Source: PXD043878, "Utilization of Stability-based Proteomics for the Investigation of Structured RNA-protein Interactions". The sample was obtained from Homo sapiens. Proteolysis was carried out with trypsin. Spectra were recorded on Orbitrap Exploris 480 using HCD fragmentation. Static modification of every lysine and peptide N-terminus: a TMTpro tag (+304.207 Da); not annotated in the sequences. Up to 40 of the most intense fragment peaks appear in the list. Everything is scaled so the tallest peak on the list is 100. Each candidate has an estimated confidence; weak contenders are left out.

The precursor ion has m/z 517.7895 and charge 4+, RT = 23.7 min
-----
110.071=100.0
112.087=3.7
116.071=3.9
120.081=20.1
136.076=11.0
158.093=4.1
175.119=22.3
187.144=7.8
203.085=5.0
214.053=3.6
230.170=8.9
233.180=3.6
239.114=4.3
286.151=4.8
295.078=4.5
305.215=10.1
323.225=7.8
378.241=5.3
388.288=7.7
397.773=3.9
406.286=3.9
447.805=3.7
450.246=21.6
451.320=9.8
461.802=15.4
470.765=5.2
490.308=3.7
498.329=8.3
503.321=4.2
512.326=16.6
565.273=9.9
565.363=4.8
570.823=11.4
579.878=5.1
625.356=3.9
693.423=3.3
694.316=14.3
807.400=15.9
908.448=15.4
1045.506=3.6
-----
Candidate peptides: {"KGQTHTLEDFQR": 0.99}
Modified residues: only the fixed ones; Theoretical neutral mass: 2067.1358 Da; Explained intensity: 69%; Source protein: 3-hydroxyacyl-CoA dehydrogenase type-2 (HSD17B10, Q99714); Taxon: Homo sapiens; Observed mass: 2067.129 Da; Order not fixed by the main ion series: K1-G2, F10-Q11
Identified fragments: 175.12 y1 | 450.25 y3 | 565.27 y4 | 694.32 y5 | 807.40 y6 | 908.45 y7 | 1045.51 y8 | 397.77 b2^2 | 461.80 b3^2 | 512.33 b4^2 | 158.09 y1-NH3 | 286.15 y2-NH3 | 503.32 b4-H2O^2 | 239.11 int TH | 110.07 imm. H | 112.09 imm. R-NH3 | 120.08 imm. F | 305.22 cleaved tag